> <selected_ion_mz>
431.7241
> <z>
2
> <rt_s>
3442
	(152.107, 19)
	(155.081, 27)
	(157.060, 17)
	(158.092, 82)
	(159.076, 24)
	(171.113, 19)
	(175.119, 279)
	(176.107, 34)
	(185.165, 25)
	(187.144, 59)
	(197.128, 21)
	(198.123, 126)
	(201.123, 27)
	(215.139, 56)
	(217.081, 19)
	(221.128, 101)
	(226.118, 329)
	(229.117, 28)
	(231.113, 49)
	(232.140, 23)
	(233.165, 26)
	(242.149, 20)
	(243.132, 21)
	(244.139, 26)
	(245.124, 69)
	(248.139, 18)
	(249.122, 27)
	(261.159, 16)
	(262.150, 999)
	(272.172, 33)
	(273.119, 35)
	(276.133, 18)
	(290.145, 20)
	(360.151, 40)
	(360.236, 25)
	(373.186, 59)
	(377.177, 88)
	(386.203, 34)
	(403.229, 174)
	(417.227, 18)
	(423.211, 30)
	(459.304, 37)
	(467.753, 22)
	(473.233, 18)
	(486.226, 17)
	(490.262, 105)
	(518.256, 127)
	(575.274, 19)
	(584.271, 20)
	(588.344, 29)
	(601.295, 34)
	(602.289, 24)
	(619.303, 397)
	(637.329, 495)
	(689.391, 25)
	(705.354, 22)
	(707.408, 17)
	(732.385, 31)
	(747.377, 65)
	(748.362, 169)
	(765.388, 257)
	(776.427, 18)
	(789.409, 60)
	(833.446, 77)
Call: PQFLDSR - firm
PTMs: none
Chemical formula: C38H59N11O12
Matched intensity: 65%
Bonds covered: 6 of 6
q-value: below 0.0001
Protein: Histidinol dehydrogenase (hisD, Q5LL27)
Protein's organism: Ruegeria pomeroyi
Neutral mass: 861.434 Da
Order not fixed by the main ion series: none
What each peak is: 175.119 y1 | 262.150 y2 | 377.177 y3 | 490.262 y4 | 637.329 y5 | 765.388 y6 | 226.118 b2 | 373.186 b3 | 601.295 b5 | 158.092 y1-17 | 244.139 y2-18 | 245.124 y2-17 | 360.151 y3-17 | 473.233 y4-17 | 747.377 y6-18 | 748.362 y6-17 | 584.271 b5-17 | 198.123 a2 | 423.211 parent-17^2+ | 201.123 internal LD-28 | 229.117 internal LD | 233.165 internal FL-28 | 248.139 internal QF-28 | 261.159 internal FL | 276.133 internal QF
Probable second peptide in the scan: AGITDLDR, 2+, precursor 430.73. Ions: 242.149 b3 | 290.145 y2 | 403.229 y3 | 518.256 y4 | 619.303 y5 | 732.385 y6 | 789.409 y7

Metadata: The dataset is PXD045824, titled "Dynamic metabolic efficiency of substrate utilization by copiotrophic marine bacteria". The study covers Alteromonas macleodii and Ruegeria pomeroyi DSS-3. The sample: strain: DSS-3; material: cells; medium: acetate. Protein digestion was performed with trypsin. The mass spectrometer was Orbitrap Fusion.